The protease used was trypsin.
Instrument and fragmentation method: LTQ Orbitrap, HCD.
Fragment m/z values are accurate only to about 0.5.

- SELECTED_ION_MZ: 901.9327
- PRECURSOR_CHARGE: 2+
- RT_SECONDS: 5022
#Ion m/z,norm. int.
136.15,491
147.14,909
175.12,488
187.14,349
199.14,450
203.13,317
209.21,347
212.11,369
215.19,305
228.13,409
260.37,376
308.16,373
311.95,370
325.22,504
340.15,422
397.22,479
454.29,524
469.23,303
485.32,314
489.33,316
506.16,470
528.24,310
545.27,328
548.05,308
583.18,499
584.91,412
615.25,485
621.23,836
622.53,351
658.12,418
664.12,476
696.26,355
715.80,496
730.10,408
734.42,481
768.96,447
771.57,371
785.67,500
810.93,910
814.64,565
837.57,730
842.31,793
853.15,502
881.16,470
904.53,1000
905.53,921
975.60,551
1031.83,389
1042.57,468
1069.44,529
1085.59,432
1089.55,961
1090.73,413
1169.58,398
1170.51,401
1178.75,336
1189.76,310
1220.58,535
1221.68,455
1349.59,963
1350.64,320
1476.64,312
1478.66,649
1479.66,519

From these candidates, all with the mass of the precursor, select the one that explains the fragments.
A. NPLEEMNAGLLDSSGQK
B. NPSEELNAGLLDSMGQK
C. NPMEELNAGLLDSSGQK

Pick A, NPLEEMNAGLLDSSGQK. How many b and y ions match? 16 for A, 2 for B and 10 for C.

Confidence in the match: 0.99
Labelled peaks:
904.53 y9
1349.59 y13
1089.55 y11
147.14 y1
621.23 y6
1478.66 y14
975.60 y10
1220.58 y12
1069.44 b10
454.29 b4
1479.66 y14 isotope
325.22 b3
583.18 b5
734.42 y7
506.16 y5
1221.68 y12 isotope
1090.73 y11 isotope
308.16 b3-NH3
212.11 b2
696.26 b6-H2O
545.27 y11^2+
1350.64 y13 isotope